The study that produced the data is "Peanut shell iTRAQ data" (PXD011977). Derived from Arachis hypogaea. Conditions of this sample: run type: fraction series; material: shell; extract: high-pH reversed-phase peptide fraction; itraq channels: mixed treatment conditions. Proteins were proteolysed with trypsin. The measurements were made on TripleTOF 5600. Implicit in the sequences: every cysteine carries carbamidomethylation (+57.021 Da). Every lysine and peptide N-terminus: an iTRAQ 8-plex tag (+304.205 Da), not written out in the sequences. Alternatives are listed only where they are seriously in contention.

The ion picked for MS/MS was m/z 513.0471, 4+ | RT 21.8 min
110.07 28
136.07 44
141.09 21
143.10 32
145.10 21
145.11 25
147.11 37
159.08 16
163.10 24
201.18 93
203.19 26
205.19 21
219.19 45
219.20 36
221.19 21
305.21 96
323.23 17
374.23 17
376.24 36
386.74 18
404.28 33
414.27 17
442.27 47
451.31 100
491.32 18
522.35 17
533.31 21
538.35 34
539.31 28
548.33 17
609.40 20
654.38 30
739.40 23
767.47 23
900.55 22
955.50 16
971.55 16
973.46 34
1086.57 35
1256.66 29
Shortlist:
1. HIDSN[+0.9840]TLLGIAASK: 0.45
Ions assigned:
Imm-H: 110.07
tag ion: 305.21
a(1): 414.27
b(1): 442.27
y(1): 451.31
y(2): 538.35
b(4)-18: 739.40
b(7): 1086.57
b(9): 1256.66